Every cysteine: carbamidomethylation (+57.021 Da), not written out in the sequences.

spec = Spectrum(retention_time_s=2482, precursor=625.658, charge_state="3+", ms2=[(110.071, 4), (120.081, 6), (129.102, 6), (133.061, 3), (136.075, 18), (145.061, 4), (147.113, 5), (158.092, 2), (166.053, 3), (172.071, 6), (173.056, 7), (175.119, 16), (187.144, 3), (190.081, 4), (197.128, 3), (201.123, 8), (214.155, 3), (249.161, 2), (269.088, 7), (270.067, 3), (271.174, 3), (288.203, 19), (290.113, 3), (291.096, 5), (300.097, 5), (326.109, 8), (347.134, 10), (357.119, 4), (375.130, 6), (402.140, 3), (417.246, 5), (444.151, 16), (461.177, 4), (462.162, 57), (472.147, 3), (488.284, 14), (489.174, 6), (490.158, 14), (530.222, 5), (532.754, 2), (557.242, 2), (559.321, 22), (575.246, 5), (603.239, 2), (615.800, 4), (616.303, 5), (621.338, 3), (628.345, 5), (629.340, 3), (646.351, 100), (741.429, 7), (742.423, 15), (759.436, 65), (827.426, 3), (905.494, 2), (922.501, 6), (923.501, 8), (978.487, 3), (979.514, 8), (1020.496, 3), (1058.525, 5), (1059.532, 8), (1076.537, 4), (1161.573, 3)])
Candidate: QLEETIKNCLSAAEIR
Assignment confidence: 0.90
PTMs: only the fixed ones
Backbone bonds with an ion: 7 of 15
Organism: Mus musculus
Neutral mass: 1873.952 Da
Residues the ladder does not order: Q1-C9
Peak identities:
y1	175.119
y2	288.203
y3	417.246
y4	488.284
y5	559.321
y6	646.351
y7	759.436
y1-17	158.092
y2-17	271.174
y6-18	628.345
y7-18	741.429
y11-17^2+	629.340
a2	214.155
internal-LS	201.123

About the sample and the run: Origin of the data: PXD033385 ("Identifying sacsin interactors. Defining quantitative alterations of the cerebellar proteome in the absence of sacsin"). Species listed for the study: Homo sapiens and Mus musculus. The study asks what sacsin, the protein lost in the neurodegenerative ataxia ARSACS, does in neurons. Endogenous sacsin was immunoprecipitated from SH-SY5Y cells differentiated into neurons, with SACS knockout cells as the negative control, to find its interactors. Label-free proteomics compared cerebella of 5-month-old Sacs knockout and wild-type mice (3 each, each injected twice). Conditions of this sample: strain: C57BL/6; material: cerebellum; genotype: Sacs knockout; extract: whole tissue lysate (8 M urea); method: Orbitrap Exploris 480. The digestion used trypsin. Peptide fragmentation: HCD.